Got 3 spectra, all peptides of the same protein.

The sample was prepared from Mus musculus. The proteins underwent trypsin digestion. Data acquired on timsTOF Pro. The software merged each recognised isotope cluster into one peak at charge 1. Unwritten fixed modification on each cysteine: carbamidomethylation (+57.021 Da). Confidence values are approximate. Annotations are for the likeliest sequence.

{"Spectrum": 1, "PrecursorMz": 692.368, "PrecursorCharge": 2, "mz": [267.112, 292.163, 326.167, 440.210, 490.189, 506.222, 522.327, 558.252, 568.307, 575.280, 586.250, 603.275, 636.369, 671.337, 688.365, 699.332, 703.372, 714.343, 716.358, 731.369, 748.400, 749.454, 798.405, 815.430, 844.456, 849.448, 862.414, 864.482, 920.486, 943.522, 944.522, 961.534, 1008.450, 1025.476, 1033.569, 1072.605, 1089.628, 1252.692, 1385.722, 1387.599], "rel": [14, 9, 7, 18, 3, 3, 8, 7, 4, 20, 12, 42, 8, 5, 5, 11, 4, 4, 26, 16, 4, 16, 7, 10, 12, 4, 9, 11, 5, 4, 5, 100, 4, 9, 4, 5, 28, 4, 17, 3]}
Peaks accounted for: 292.163 = YK internal, 440.210 = PDLN internal, 506.222 = DLNY internal, 522.327 = y4, 603.275 = PDLNY internal, 636.369 = y5, 716.358 = PDLNYI internal, 749.454 = y6, 862.414 = b7, 864.482 = y7, 943.522 = y8-H2O, 961.534 = y8, 1008.450 = b8-NH3, 1025.476 = b8, 1072.605 = y9-NH3, 1089.628 = y9, 1252.692 = y10
Best candidate: MYKPDLNYIVK
Match probability: 0.99

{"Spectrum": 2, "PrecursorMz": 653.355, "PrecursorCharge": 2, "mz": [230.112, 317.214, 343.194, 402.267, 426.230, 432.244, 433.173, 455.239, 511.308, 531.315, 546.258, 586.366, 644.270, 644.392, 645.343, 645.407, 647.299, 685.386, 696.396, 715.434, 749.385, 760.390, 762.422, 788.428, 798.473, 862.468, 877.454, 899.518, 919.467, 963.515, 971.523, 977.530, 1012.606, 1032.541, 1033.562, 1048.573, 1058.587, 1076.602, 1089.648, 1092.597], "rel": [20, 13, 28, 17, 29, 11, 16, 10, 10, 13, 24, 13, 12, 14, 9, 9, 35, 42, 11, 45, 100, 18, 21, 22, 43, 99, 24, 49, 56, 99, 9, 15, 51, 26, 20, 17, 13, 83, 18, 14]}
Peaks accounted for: 230.112 = b2, 317.214 = y3, 343.194 = b3, 426.230 = b4-H2O, 432.244 = y4, 433.173 = GM[Oxidation]LD internal, 685.386 = y7-CH4SO, 749.385 = y7, 798.473 = y8-CH4SO, 862.468 = y8, 899.518 = y9-CH4SO, 963.515 = y9, 1012.606 = y10-CH4SO, 1058.587 = y10-H2O, 1076.602 = y10
Best candidate: TQLTIGM[Oxidation]LDLGK
Match probability: 0.99

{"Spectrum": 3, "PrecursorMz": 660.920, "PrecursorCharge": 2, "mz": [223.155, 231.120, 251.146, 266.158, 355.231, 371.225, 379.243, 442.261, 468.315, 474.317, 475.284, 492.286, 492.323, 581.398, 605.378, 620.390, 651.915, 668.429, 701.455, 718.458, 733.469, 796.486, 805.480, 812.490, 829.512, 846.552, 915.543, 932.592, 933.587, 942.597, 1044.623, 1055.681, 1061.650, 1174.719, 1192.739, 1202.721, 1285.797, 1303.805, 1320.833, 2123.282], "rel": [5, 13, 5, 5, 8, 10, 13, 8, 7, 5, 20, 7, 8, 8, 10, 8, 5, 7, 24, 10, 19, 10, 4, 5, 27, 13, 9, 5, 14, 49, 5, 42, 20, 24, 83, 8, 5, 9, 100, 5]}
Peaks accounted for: 266.158 = b2, 355.231 = LLQ internal, 371.225 = y3-NH3, 379.243 = b3, 468.315 = LLQL internal, 474.317 = b4-H2O, 475.284 = y4, 492.323 = b4, 620.390 = b5, 651.915 = prec-H2O++, 701.455 = y6, 733.469 = b6, 812.490 = y7-NH3, 829.512 = y7, 846.552 = b7, 933.587 = b8, 942.597 = y8, 1044.623 = b9-NH3, 1055.681 = y9, 1061.650 = b9, 1174.719 = b10, 1192.739 = y10, 1320.833 = prec
Best candidate: KHLLQLLSQIK
Match probability: 0.99

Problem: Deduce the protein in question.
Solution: Collagen alpha-5(VI) chain (Col6a5, A6H584).